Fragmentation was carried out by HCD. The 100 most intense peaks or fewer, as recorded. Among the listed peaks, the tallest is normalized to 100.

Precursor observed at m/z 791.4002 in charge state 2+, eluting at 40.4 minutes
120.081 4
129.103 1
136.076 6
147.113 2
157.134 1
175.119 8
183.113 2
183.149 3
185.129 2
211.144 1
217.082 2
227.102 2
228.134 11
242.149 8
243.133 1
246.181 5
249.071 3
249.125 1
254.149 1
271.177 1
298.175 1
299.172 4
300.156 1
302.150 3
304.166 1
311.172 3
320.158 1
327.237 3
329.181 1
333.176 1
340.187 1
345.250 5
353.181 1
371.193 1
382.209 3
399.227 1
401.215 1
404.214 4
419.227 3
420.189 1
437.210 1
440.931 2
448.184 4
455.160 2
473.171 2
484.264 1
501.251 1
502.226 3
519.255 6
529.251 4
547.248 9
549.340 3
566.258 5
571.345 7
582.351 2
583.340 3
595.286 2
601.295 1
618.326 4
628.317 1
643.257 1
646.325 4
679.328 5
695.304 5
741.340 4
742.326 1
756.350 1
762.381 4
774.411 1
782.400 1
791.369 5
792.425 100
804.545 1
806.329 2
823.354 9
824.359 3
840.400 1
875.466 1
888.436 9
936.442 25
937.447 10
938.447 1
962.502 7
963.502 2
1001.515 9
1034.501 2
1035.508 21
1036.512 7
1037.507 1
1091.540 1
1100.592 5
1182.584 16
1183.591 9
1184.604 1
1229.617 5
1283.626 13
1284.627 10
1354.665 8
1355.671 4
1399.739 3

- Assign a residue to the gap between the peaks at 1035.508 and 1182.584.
  For a gap of 147.076, the match is phenylalanine (F), with residue mass 147.068.

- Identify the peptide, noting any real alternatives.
  AGVATFVIQEEFDR
Conf.: 85%
Next best: AGVATFVLQEEFDR, probability 15%

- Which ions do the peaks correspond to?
  imm F = 120.081, y1 = 175.119, b3 = 228.134, a4 = 271.177, b4 = 299.172, internal GVAT = 329.181, internal IQE-H2O = 353.181, internal IQE = 371.193, b5-H2O = 382.209, internal VATF = 419.227, y3-NH3 = 420.189, y3 = 437.210, y4 = 566.258, y5 = 695.304, prec-H2O 2+ = 782.400, y6-NH3 = 806.329, y6 = 823.354, y6 iso1 = 824.359, y7 = 936.442, y7 iso1 = 937.447, y7 iso2 = 938.447, y8 = 1035.508, y8 iso1 = 1036.512, y8 iso2 = 1037.507, y9 = 1182.584, y9 iso1 = 1183.591, y9 iso2 = 1184.604, y10 = 1283.626, y10 iso1 = 1284.627, y11 = 1354.665, y11 iso1 = 1355.671

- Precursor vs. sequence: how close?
  The deviation from the calculated m/z of 791.3990 is +1.5 ppm.